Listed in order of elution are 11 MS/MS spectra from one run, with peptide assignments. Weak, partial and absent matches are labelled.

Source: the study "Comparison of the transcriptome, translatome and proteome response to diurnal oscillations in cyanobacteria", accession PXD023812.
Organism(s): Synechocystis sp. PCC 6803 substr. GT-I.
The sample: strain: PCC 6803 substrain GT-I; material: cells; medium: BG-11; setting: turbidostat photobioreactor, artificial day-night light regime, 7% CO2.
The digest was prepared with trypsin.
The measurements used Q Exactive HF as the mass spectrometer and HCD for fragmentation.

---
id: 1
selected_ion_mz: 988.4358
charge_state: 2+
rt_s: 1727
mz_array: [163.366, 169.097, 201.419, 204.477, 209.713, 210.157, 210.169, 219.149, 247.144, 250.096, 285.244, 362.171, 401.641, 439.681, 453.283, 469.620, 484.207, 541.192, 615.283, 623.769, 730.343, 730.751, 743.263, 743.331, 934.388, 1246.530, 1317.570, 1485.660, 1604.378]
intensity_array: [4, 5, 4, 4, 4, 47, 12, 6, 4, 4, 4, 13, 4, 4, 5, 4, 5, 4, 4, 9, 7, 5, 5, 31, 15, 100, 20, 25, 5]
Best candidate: VFDEPAAPSQGSQN(deam)EEGGR (favoured, 75%); VFDEPAAPSQGSQ(deam)NEEGGR (outside chance, 15%)
The fragments leave the site open.
Identified fragments for the leading candidate: y9 934.39, y12 1246.53, y12++ 623.77, y13 1317.57, y15 1485.66, y15++ 743.33, b2 247.14, b3 362.17, b7 730.34, a2 219.15, internal PA 169.10

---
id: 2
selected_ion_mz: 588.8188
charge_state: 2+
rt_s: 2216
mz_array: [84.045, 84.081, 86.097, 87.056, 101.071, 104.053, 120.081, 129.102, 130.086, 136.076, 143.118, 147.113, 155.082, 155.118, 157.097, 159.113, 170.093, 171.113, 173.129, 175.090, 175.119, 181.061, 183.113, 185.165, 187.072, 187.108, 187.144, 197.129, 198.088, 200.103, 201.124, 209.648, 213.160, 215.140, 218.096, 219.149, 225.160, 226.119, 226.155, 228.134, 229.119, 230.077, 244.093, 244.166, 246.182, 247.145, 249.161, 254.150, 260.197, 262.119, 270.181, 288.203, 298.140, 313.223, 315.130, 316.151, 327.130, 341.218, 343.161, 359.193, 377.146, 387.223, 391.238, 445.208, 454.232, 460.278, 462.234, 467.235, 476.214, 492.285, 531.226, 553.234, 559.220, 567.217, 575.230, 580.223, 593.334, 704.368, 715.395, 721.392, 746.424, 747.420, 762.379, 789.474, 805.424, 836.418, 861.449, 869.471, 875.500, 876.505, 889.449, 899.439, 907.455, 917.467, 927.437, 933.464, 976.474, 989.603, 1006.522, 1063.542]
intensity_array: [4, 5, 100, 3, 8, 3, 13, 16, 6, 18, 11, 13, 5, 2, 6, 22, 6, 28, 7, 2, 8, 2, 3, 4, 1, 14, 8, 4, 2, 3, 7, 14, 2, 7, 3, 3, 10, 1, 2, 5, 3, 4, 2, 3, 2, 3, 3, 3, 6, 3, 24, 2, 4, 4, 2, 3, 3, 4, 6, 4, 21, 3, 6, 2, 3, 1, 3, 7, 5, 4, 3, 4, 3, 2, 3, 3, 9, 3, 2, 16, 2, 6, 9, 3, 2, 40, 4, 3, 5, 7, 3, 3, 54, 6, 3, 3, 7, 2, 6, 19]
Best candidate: LGVAN(deam)QTTMLK (secure, 99%)
Calculated mass: 1175.6220 Da
Error: +0.9 ppm
Order not fixed by the main ion series: none
Identified fragments: y1 147.11, y2 260.20, y3 391.24, y4 492.29, y5 593.33, y6 721.39, y7 836.42, y8 907.46, y8++ 454.23, y9 1006.52, y10 1063.54, b2 171.11, b3 270.18, b4 341.22, y1-H2O 129.10, y1-NH3 130.09, y6-NH3 704.37, y8-H2O 889.45, a2 143.12, a4 313.22, internal GV 157.10, internal AN(deam) 187.07, internal GVA 228.13, internal N(deam)Q 244.09, internal AN(deam)Q 315.13, internal GVAN(deam) 343.16, Q-NH3 immonium 84.05, K-NH3 immonium 84.08, L/I immonium 86.10, Q immonium 101.07, M immonium 104.05

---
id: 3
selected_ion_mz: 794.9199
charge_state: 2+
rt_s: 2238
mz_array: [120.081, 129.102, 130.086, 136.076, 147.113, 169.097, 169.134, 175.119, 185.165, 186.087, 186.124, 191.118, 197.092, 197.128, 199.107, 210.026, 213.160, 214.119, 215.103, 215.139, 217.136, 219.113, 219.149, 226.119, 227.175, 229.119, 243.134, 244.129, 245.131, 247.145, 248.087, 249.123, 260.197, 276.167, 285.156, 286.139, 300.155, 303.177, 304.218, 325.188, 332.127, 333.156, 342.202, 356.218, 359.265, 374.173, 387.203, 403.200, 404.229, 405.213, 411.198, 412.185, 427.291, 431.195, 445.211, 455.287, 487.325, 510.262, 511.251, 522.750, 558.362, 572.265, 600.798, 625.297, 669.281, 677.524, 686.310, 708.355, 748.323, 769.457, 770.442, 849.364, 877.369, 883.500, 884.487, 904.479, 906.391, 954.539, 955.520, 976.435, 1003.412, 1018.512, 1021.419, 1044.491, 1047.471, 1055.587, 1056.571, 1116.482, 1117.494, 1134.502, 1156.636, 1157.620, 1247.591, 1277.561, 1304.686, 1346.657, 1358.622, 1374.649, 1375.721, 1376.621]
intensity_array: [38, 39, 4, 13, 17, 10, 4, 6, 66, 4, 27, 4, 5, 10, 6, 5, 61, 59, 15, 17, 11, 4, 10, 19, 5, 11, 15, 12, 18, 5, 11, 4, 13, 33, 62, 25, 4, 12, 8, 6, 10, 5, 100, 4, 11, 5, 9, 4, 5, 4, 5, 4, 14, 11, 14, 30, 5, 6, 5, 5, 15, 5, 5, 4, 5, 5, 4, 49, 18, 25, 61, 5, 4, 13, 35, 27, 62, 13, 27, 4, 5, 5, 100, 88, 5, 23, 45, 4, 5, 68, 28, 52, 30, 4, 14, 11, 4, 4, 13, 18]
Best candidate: VNAFTTANPN(deam)AQVIK (favoured, 80%); VNAFTTAN(deam)PNAQVIK (outside chance, 15%)
The fragments leave the site open.
Identified fragments for the leading candidate: y1 147.11, y2 260.20, y3 359.27, y4 487.33, y5 558.36, y7 770.44, y8 884.49, y9 955.52, y10 1056.57, y11 1157.62, y12 1304.69, y13 1375.72, b2 214.12, b3 285.16, y1-H2O 129.10, y1-NH3 130.09, b2-NH3 197.09, a2 186.12, internal NAF 333.16, internal PN(deam)AQ 412.19, internal PN(deam)AQV 511.25, F immonium 120.08

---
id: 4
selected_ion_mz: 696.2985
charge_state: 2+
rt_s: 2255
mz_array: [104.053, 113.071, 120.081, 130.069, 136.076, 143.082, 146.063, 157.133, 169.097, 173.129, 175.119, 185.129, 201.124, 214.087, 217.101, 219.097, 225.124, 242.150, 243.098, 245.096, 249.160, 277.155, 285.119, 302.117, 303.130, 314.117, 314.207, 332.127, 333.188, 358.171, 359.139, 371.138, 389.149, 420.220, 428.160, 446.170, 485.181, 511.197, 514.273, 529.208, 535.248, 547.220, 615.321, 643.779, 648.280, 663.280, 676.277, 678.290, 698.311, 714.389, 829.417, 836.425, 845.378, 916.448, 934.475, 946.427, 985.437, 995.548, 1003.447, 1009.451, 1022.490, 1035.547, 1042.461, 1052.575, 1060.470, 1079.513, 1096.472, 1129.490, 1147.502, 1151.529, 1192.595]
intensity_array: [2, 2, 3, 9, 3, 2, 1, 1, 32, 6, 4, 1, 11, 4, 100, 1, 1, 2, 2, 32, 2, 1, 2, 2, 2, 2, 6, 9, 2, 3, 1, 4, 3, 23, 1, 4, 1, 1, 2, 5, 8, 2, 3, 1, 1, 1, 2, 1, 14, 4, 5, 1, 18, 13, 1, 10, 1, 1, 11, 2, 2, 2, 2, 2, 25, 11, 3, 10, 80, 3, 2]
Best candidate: (+26)-SMSGGTFYDSGTR (uncertain, 60%)
Identified fragments: y1 175.12, y3 333.19, y4 420.22, y5 535.25, y6 698.31, y7 845.38, y8 946.43, y9 1003.45, y10 1060.47, y11 1147.50, b2 245.10, b3 332.13, b4 389.15, b5 446.17, b6 547.22, y9-H2O 985.44, y10-H2O 1042.46, y11-H2O 1129.49, b3-H2O 314.12, b4-H2O 371.14, b5-H2O 428.16, b6-H2O 529.21, b7-H2O 676.28, a2 217.10, internal SGGT 303.13, M immonium 104.05, F immonium 120.08, Y immonium 136.08

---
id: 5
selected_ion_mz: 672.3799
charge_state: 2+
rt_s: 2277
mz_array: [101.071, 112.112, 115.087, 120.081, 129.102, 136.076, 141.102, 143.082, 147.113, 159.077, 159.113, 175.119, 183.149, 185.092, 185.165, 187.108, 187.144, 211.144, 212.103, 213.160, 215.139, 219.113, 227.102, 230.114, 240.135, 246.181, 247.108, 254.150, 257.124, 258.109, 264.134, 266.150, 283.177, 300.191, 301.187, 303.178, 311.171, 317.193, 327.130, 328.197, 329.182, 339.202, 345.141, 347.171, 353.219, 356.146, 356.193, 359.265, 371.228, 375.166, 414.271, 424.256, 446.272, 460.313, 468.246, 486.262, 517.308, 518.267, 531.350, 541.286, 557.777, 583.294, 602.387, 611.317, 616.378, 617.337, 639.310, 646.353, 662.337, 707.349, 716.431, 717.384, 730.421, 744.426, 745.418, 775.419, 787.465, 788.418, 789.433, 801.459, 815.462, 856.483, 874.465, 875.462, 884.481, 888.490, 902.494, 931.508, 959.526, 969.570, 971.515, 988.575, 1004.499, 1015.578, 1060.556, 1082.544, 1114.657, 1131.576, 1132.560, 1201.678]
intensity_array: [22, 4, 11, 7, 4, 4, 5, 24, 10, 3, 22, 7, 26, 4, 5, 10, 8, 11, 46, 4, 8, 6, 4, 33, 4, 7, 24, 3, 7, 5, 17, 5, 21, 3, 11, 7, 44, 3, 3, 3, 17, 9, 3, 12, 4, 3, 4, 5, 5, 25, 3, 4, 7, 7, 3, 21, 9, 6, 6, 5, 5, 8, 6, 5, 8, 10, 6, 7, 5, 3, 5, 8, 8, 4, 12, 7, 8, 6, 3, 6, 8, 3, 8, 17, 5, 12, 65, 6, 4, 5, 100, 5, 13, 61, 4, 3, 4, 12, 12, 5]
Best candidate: AASVIS(fo)ANAATIVK (probable, 85%)
Calculated mass: 1342.7456 Da
Error: -0.3 ppm
Order not fixed by the main ion series: none
Identified fragments: y1 147.11, y2 246.18, y3 359.27, y4 460.31, y5 531.35, y6 602.39, y7 716.43, y8 787.47, y9 902.49, y10 1015.58, y11 1114.66, y12 1201.68, b2 143.08, b3 230.11, b4 329.18, y1-H2O 129.10, y9-H2O 884.48, b3-H2O 212.10, b4-H2O 311.17, b5-H2O 424.26, a2 115.09, a4 301.19, internal ANA 257.12, internal SVI 300.19, internal ASVI 371.23

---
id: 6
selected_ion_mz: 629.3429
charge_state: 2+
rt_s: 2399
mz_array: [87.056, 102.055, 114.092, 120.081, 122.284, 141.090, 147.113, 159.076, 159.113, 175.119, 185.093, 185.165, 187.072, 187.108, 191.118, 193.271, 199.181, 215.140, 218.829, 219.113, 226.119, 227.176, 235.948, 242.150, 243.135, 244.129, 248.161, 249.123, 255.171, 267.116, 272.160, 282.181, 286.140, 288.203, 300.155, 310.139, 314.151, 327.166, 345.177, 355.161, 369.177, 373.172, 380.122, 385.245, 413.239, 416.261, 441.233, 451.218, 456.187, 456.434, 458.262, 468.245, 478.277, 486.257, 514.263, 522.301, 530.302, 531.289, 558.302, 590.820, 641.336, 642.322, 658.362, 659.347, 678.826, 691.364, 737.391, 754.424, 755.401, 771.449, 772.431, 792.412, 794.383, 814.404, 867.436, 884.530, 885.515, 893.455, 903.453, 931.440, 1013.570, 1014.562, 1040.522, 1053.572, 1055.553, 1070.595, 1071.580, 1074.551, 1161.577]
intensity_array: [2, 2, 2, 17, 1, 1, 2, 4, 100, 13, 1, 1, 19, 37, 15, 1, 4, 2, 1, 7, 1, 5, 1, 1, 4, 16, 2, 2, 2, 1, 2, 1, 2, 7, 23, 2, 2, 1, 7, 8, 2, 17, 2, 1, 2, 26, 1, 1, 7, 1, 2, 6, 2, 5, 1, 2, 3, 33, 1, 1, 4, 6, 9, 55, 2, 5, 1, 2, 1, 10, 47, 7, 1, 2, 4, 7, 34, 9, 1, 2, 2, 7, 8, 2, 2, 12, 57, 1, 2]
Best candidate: SVGELLQN(deam)QIR (secure, 98%)
Calculated mass: 1256.6725 Da
Error: -1.0 ppm
Order not fixed by the main ion series: S1-V2
Identified fragments: y1 175.12, y2 288.20, y3 416.26, y4 531.29, y5 659.35, y6 772.43, y7 885.52, y8 1014.56, y9 1071.58, b2 187.11, b3 244.13, b4 373.17, b5 486.26, y4-NH3 514.26, y5-NH3 642.32, y6-NH3 755.40, y9-H2O 1053.57, b3-H2O 226.12, b4-H2O 355.16, b5-H2O 468.25, a2 159.11, a4 345.18, a5 458.26, internal GE-CO 159.08, internal GE 187.07, internal LL-CO 199.18, internal EL-CO 215.14, internal LL 227.18, internal LQ 242.15, internal EL 243.14, internal VGE 286.14, internal GEL 300.16, internal GELL 413.24, E immonium 102.06

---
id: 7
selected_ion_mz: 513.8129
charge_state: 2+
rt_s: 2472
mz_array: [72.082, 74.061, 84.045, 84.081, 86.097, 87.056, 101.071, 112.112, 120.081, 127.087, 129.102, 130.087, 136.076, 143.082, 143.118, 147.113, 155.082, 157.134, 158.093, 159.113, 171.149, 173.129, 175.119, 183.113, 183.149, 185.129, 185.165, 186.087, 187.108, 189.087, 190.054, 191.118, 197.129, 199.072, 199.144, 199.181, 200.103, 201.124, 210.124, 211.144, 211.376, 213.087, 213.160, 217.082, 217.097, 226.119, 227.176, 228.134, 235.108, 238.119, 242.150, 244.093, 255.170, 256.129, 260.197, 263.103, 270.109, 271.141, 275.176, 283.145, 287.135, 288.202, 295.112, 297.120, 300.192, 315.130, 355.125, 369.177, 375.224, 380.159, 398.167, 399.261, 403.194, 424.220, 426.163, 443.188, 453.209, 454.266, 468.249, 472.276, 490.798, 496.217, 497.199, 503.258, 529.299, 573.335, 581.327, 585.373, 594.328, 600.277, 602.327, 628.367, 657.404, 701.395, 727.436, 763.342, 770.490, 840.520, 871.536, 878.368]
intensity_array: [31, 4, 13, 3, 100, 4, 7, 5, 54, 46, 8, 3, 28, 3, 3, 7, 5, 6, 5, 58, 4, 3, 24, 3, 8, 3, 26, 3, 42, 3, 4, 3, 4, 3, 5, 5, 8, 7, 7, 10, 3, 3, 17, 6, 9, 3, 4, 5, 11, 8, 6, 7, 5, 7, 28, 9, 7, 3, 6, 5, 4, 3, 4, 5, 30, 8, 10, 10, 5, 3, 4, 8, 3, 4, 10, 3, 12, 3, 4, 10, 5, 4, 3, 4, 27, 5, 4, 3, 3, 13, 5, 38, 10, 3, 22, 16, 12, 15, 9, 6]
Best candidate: SVIVVGPN(deam)LK (secure, 99%)
Calculated mass: 1025.6121 Da
Error: -0.8 ppm
Order not fixed by the main ion series: S1-V2
Identified fragments: y1 147.11, y2 260.20, y3 375.22, y4 472.28, y5 529.30, y6 628.37, y7 727.44, y8 840.52, b2 187.11, b3 300.19, b4 399.26, y1-H2O 129.10, y1-NH3 130.09, y4-H2O 454.27, a2 159.11, internal GPN(deam) 270.11, internal VGPN(deam) 369.18, V immonium 72.08, K-NH3 immonium 84.08, L/I immonium 86.10

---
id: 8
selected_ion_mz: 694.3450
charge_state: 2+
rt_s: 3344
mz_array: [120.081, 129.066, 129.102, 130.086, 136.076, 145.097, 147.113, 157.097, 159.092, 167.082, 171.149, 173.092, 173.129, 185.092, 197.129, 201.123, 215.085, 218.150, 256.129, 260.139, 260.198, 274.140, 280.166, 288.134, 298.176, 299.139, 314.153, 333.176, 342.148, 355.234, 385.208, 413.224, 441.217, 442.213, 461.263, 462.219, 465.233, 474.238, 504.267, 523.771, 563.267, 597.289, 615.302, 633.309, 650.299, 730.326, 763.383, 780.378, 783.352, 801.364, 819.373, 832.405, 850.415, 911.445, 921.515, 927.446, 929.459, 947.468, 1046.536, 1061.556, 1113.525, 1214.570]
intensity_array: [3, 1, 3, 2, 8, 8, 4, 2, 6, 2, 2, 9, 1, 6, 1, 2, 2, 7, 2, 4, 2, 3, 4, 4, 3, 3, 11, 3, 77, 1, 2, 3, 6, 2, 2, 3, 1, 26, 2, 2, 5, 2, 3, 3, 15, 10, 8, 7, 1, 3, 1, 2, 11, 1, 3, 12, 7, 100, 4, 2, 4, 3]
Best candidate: C(pyrocam)VVVPSISTEDAK (favoured, 70%)
Identified fragments: y1 147.11, y2 218.15, y3 333.18, y4 462.22, y5 563.27, y6 650.30, y7 763.38, y8 850.42, y9 947.47, y9++ 474.24, y10 1046.54, y10++ 523.77, b3 342.15, b4 441.22, y1-H2O 129.10, y1-NH3 130.09, y2-NH3 201.12, y8-H2O 832.41, y9-H2O 929.46, y9-H2O++ 465.23, a2 215.09, a3 314.15, a4 413.22, internal PS-CO 157.10, internal PS-H2O 167.08, internal PS 185.09, internal VP 197.13, internal PSI-H2O 280.17, internal PSI 298.18, internal PSIS 385.21, internal PSISTE 615.30

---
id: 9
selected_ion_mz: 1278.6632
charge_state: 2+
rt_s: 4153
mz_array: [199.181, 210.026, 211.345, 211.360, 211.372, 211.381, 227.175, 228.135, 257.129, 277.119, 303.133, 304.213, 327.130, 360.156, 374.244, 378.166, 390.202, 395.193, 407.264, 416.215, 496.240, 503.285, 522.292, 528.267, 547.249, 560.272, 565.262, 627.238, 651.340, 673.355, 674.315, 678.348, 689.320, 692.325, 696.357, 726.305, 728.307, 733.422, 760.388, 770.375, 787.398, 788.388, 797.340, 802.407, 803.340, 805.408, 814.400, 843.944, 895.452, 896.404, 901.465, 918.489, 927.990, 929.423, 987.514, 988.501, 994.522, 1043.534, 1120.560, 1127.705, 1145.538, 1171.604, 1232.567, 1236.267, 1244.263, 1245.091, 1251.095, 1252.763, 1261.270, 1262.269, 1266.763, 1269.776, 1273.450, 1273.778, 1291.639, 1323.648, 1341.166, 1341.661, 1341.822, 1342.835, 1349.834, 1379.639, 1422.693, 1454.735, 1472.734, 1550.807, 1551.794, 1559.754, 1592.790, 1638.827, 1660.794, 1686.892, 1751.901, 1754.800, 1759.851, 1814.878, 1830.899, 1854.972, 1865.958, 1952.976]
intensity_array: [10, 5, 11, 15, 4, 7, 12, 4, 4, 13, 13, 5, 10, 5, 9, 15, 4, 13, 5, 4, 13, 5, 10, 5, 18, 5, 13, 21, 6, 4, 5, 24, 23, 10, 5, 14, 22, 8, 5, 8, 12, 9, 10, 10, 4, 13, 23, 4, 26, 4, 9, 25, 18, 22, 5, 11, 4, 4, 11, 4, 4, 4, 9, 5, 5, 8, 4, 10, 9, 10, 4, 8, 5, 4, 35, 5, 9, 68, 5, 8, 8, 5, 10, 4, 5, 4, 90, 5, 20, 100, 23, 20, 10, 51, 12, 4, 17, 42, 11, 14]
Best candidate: LIFETSNISPLPTTIDYEN(deam)FIK (secure, 99%)
Calculated mass: 2555.3047 Da
Error: +2.8 ppm
Order not fixed by the main ion series: P12-I15, F20-K22
Identified fragments: y3 407.26, y4 522.29, y5 651.34, y6 814.40, y7 929.42, y11 1341.66, y12 1454.74, y13 1551.79, y14 1638.83, y15 1751.90, y16 1865.96, y17 1952.98, b2 227.18, b3 374.24, b4 503.29, b7 805.41, b8 918.49, y11-H2O 1323.65, b6-H2O 673.36, b7-H2O 787.40, b7-NH3 788.39, b8-NH3 901.47, b9-H2O 987.51, b9-NH3 988.50, a2 199.18, internal FET-H2O 360.16, internal FET 378.17, internal IFE 390.20, internal TSNI 416.22, internal PTTID 528.27

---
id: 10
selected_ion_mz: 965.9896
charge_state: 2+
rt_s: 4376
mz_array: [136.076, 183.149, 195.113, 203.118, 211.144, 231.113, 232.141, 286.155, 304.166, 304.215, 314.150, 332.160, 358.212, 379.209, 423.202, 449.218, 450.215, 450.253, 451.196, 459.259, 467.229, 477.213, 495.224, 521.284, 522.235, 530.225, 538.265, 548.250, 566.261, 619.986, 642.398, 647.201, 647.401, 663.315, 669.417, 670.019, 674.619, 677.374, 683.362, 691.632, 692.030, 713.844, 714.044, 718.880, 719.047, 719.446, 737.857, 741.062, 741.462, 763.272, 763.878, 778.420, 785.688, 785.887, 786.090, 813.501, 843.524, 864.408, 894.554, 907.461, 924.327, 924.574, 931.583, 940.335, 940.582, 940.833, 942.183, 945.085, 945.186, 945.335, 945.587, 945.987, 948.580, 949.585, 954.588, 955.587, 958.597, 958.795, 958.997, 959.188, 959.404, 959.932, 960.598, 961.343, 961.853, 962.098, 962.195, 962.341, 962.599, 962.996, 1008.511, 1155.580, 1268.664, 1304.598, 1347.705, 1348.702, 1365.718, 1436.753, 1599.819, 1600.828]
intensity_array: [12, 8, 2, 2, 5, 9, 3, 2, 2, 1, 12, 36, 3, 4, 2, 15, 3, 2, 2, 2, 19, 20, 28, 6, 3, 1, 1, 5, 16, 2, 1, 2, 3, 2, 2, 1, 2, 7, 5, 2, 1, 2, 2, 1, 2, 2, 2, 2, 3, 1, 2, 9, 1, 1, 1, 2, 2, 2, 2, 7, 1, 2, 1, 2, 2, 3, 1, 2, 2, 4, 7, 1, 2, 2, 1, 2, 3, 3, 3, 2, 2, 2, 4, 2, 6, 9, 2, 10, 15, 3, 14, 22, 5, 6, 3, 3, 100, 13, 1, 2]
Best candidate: (+26)-FGTYAPIFTETGVAAFGR (probable, 85%)
Calculated mass: 1929.9625 Da
Error: +1.1 ppm
Order not fixed by the main ion series: F1-G2, G12-V13, G17-R18
Identified fragments: y2 232.14, y3 379.21, y5 521.28, y7 677.37, y8 778.42, y9 907.46, y10 1008.51, y11 1155.58, y12 1268.66, y13 1365.72, y13++ 683.36, y14 1436.75, y14++ 718.88, y15 1599.82, b2 231.11, b3 332.16, b4 495.22, b5 566.26, b6 663.32, y13-H2O 1347.71, y13-NH3 1348.70, b3-H2O 314.15, b4-H2O 477.21, b5-H2O 548.25, a2 203.12, a3 304.17, a4 467.23, a5 538.27, internal PI-CO 183.15, internal PI 211.14, internal PIF 358.21, internal PIFT 459.26, Y immonium 136.08, y15 isotope 1600.83

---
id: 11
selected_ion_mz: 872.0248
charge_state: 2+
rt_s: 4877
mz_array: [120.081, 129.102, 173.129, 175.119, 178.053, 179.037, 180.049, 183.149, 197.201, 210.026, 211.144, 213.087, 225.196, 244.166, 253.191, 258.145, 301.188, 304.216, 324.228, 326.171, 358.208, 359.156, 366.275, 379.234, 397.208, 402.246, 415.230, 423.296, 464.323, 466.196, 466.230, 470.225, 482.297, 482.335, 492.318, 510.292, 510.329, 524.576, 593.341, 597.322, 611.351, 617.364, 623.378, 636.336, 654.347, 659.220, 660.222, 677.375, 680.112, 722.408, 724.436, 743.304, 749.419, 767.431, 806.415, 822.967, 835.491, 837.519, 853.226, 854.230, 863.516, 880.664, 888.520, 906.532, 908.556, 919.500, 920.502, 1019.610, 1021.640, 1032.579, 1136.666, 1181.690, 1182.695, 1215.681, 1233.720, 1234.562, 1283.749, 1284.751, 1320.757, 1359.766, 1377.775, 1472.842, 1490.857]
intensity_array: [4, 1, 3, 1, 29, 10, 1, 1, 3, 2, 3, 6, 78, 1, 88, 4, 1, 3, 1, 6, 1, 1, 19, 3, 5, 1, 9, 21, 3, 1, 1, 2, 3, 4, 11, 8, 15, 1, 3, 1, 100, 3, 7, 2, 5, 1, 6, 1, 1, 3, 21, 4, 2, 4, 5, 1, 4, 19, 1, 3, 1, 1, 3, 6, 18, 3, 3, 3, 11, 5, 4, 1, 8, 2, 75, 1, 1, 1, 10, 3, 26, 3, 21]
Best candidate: (+26)-ILLGSPDLALIPVGGGPK (favoured, 80%)
Identified fragments: y2 244.17, y3 301.19, y4 358.21, y5 415.23, y7 611.35, y8 724.44, y9 837.52, y10 908.56, y11 1021.64, y12 1136.67, y13 1233.72, y13++ 617.36, y14 1320.76, y15 1377.78, y16 1490.86, b2 253.19, b3 366.28, b4 423.30, b5 510.33, b7 722.41, b8 835.49, b9 906.53, b10 1019.61, y1-H2O 129.10, y15-H2O 1359.77, y16-H2O 1472.84, b5-H2O 492.32, b9-H2O 888.52, a2 225.20, a5 482.34, prec-NH3++ 863.52, internal IP-CO 183.15, internal IP 211.14, internal PD 213.09, internal LGS 258.15, internal LIP 324.23, internal PDL 326.17, internal PDLA 397.21, internal PDLAL 510.29, internal PDLALI 623.38